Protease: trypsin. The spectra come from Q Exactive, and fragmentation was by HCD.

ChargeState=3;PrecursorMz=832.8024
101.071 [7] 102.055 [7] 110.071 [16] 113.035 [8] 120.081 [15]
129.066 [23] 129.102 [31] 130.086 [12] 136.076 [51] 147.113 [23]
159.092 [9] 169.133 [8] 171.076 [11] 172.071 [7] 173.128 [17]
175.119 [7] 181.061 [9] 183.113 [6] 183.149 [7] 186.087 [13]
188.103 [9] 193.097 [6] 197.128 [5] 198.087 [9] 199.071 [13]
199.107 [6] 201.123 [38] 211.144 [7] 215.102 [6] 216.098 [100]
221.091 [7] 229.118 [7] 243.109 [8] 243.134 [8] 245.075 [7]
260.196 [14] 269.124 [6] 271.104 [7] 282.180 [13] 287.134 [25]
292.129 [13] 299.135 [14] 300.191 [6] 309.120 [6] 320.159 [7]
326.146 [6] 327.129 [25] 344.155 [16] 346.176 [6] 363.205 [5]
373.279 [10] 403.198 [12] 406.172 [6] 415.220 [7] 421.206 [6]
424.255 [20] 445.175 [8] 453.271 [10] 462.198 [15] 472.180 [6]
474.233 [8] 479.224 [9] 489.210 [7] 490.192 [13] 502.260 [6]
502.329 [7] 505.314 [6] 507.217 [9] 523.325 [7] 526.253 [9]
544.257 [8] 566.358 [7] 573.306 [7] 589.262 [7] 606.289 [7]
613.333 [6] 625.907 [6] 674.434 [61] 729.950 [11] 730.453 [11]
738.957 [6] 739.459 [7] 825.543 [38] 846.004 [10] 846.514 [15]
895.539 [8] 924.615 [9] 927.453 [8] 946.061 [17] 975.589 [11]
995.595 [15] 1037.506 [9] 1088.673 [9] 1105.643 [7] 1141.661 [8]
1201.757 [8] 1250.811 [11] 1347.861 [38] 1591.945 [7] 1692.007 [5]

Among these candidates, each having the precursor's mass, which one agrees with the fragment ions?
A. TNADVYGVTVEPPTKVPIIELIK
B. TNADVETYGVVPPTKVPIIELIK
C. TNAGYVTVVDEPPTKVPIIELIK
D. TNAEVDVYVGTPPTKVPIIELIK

Candidate C.

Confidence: firm
What each peak is:
ion	m/z
y(1)	147.113
y(2)	260.196
y(3)	373.279
y(4)	502.329
y(7)	825.543
y(8)	924.615
y(11)	1250.811
y(11)^2	625.907
y(12)	1347.861
y(12)^2	674.434
y(13)^2	738.957
y(14)	1591.945
y(15)^2	846.004
y(16)^2	895.539
y(17)^2	946.061
y(18)^2	995.595
y(20)^2	1105.643
b(2)	216.098
b(3)	287.134
b(4)	344.155
b(5)	507.217
b(6)	606.289
y(1)-18	129.102
y(1)-17	130.086
y(13)-18^2	729.950
b(2)-18	198.087
b(2)-17	199.071
b(3)-18	269.124
b(4)-18	326.146
b(4)-17	327.129
b(5)-18	489.210
b(5)-17	490.192
b(6)-17	589.262
a(2)	188.103
a(5)	479.224
AG-28 internal	101.071
AG internal	129.066
VP-28 internal	169.133
VT-28 internal	173.128
VT-18 internal	183.113
PI-28 internal	183.149
NA internal	186.087
GY-28 internal	193.097
VP internal	197.128
PT internal	199.107
VT internal	201.123
PI internal	211.144
VD internal	215.102
GY internal	221.091
NAG internal	243.109
IE internal	243.134
DE internal	245.075
VTV-18 internal	282.180
AGY internal	292.129
VTV internal	300.191
GYV internal	320.159
NAGY internal	406.172
TVVD internal	415.220
GYVT internal	421.206
PPTK internal	424.255
PIIE internal	453.271
PPTKV internal	523.325
PIIEL internal	566.358
imm. E	102.055
imm. Y	136.076
y(13)-18^2 iso1	730.453
y(13)^2 iso1	739.459